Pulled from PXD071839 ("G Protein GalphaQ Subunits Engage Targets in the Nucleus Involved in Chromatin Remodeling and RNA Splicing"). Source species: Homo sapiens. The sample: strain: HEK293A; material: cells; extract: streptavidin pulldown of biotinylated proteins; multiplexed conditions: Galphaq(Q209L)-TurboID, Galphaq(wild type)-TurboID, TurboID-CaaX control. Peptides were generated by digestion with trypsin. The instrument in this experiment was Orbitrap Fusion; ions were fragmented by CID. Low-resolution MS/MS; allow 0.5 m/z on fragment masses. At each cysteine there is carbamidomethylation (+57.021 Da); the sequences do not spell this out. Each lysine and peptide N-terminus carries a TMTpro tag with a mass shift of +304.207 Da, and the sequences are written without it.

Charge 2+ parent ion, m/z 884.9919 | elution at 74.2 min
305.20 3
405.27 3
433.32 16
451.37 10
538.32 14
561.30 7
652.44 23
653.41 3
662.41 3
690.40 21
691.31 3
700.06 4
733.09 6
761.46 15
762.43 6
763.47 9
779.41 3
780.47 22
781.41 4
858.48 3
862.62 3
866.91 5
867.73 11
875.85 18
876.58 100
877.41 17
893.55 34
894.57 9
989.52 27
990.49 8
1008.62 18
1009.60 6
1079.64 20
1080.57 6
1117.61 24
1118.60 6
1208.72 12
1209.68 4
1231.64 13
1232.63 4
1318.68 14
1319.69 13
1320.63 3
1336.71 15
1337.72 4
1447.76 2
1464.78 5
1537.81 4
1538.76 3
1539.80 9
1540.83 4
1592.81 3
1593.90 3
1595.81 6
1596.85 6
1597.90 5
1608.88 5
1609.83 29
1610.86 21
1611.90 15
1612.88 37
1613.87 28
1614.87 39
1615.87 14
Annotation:
* 893.55 = y5
* 989.52 = b6
* 1117.61 = b7
* 652.44 = y3
* 780.47 = y4
* 690.40 = b3
* 1079.64 = y7
* 1008.62 = y6
* 875.85 = precursor-H2O(2+)
* 433.32 = b1
* 761.46 = b4
* 1336.71 = y9
* 538.32 = y2
* 1318.68 = b9
* 1231.64 = b8
* 1208.72 = y8
* 451.37 = y1
* 894.57 = y5 M+1
* 763.47 = y4-NH3
* 990.49 = b6 M+1
* 561.30 = b2
* 1080.57 = y7 M+1
* 1009.60 = y6 M+1
* 1118.60 = b7 M+1
* 1209.68 = y8 M+1
* 1337.72 = y9 M+1
* 1232.63 = b8 M+1
* 781.41 = y4 M+1
* 691.31 = b3 M+1
* 662.41 = a3
* 858.48 = b5-H2O
* 653.41 = y3 M+1
* 405.27 = a1
Candidate: QQEADIQNSK [0.99]
Precursor mass error: +4.5 ppm
Share of listed intensity explained: 49%
Bond coverage: 9 of 9
Protein match: Golgin subfamily B member 1 (GOLGB1, Q14789)
Taxon: Homo sapiens
Precursor neutral mass: 1767.969 Da